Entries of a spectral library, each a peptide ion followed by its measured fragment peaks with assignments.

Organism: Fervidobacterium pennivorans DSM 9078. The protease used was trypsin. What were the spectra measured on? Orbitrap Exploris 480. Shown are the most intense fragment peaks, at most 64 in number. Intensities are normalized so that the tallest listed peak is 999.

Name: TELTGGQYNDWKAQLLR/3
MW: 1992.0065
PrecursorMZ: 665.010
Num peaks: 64
120.080 317
129.102 694
133.042 73
136.076 261 imm Y
140.070 75
157.097 251
159.076 82
159.091 90 imm W
168.065 73
175.119 211 y_1
183.150 204
185.091 78
186.087 125
199.107 189
199.180 96
200.138 320
203.102 652 a_2
211.143 102
215.138 158
226.553 732
227.103 225
228.133 73
231.097 999 b_2
233.124 82
243.108 82 int GGQ
261.159 87
300.155 91
392.173 188
429.219 69
437.734 110
438.227 225
447.222 103
491.235 90
529.345 78 y_4
578.273 289
600.382 333 y_5
607.302 123
653.841 126 y_10++
667.300 81
703.254 71
728.483 178 y_6
746.385 126 y_12++
766.393 75 y_13-NH3++
774.899 317 y_13++
778.396 165
779.381 73
816.909 104 y_14-NH3++
825.421 361 y_14++
873.441 72 y_15-NH3++
874.462 496
875.447 766
881.971 201 y_15++
914.560 231 y_7
915.526 110
989.479 135
1029.575 121 y_8
1066.544 76
1100.563 190
1101.553 186
1102.538 106
1119.468 115
1143.619 193 y_9
1144.647 165
1306.676 180 y_10
Match confidence: high, 99%

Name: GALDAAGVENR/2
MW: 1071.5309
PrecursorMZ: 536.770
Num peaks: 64
120.080 71
129.065 235 b_2
129.102 705
155.081 63
157.060 186
157.133 90 int AL-CO
159.091 57
167.044 59
174.086 90
175.118 259 y_1
183.112 50
185.054 116
185.128 51 int AL
185.164 366
187.071 64 int DA
197.129 91
200.101 95 int AAG
201.123 173 int LD-CO
202.081 822
213.159 112
226.118 273
226.541 185
226.573 54
229.118 384 int LD
240.133 258
242.149 171 b_3
244.092 129 int EN
256.128 238
272.137 70 y_2-NH3
289.160 279 y_2
300.154 152 int ALD
301.148 143
315.128 229 int DAAG
339.204 80
357.174 109 b_4
369.213 147
383.188 69
386.166 69
401.183 62
418.204 152 y_3
428.210 80 b_5
432.255 71
517.276 100 y_4
557.264 49 y_5-NH3
561.302 97
574.292 924 y_5
645.329 904 y_6
669.810 66
678.320 51
687.330 254
687.831 295
688.322 93
690.338 121
716.366 792 y_7
751.386 97
751.878 103
813.382 65 y_8-H2O
814.375 62
819.388 121
831.391 999 y_8
865.927 62
944.472 113 y_9
948.420 92
1035.455 301
Match confidence: high, 99%

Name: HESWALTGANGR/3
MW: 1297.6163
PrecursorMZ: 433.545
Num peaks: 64
120.080 129
129.066 49 int GA
129.102 213
130.065 264
130.085 54
131.081 48 int TG-CO
136.075 304
143.117 86
147.112 78
158.092 77 y_1-NH3
159.076 99 int TG
159.091 109 imm W
169.133 38
175.118 156 y_1
183.112 62
187.144 45 int LT-CO
197.127 47 int LT-H2O
201.123 78
215.113 41 y_2-NH3
215.138 47 int LT
226.552 141
232.139 75 y_2
239.113 118 a_2
249.096 59 b_2-H2O
249.158 69
256.615 113
267.108 388 b_2
283.620 113
288.146 55 y_6++
292.133 39
304.162 42
306.120 52
312.127 52
329.154 96 y_3-NH3
335.684 45 y_7-H2O++
336.128 67 b_3-H2O
346.183 219 y_3
354.139 120 b_3
417.219 249 y_4
427.542 66 precursor-H2O+++
454.206 41
457.213 53 y_5-NH3
460.231 97
474.241 999 y_5
482.200 130
512.224 56 a_4
522.204 93 b_4-H2O
540.219 157 b_4
541.235 75
557.273 56 y_6-H2O
558.268 38
575.287 894 y_6
583.259 134 a_5
585.271 125
589.274 41
593.247 117 b_5-H2O
599.348 54
611.255 608 b_5
637.326 93
670.358 142 y_7-H2O
688.368 104 y_7
724.336 90 b_6
741.397 87 y_8-H2O
844.455 45
Match confidence: high, 99%

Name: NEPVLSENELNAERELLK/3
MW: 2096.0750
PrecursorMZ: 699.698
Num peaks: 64
120.081 177
129.066 69
129.102 522 y_1-H2O
130.086 197 y_1-NH3
136.075 126
143.118 63
147.113 421 y_1
157.061 133
169.133 999 int PV-CO
171.076 165
175.119 60
181.061 144
185.056 183
185.128 72
197.128 754 int PV
198.088 83
199.071 352
201.123 71 int LS
216.098 946 a_2
226.082 405 b_2-H2O
226.559 136
234.144 95
244.093 595 b_2
260.197 158 y_2
310.213 161 int PVL
332.108 69
341.145 86 b_3
618.669 188 y_16+++
641.403 111 y_5-NH3
643.295 61
658.430 77 y_5
664.860 99 y_11++
690.388 91
701.314 200
729.383 144 y_12++
741.365 132
769.365 61 b_7
772.899 576 y_13++
784.412 72
787.466 62 y_6
797.905 92
820.439 63 y_14-H2O++
820.933 106 y_14-NH3++
829.441 932 y_14++
858.508 116 y_7
860.497 62
870.478 63
878.975 256 y_15++
918.998 111
927.503 779 y_16++
955.521 94 y_8-NH3
967.523 77
972.547 249 y_8
990.471 89
997.508 75
1085.638 203 y_9
1214.674 87 y_10
1285.596 96
1328.709 143 y_11
1398.678 141
1457.744 80
1512.740 63
1544.787 225 y_13
1657.876 110 y_14
Match confidence: high, 99%

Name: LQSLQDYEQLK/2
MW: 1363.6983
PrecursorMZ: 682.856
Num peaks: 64
120.081 109
129.102 788 y_1-H2O
130.086 116 y_1-NH3
131.118 611
136.076 218 imm Y
139.086 109
147.113 265 y_1
195.113 146
203.085 384
208.096 104
212.139 135
225.123 258 b_2-NH3
226.552 109
228.134 254
228.170 282
229.118 161
242.150 510 b_2
245.113 217
260.196 103 y_2
285.155 175
310.176 130
311.171 207 b_3-H2O
322.089 124
328.186 240
329.182 202 b_3
339.202 667
341.255 173
343.160 335
353.219 113
367.197 119
388.255 108 y_3
438.275 146
452.288 192
456.251 311
468.246 163
484.278 126
496.239 267
499.248 159
517.298 108 y_4
553.298 230 b_5-NH3
555.348 208
566.329 499
567.313 999
570.324 226 b_5
572.375 163
584.339 389
594.323 149
595.308 204
612.334 556
617.308 102 y_10-H2O++
637.401 190
638.388 223
648.371 143
655.412 276
665.399 648
666.382 486
680.361 212 y_5
795.387 258 y_6
906.421 191 y_7-NH3
923.446 233 y_7
942.474 131
1036.529 173 y_8
1123.560 748 y_9
1234.597 107 y_10-NH3
Match confidence: high, 99%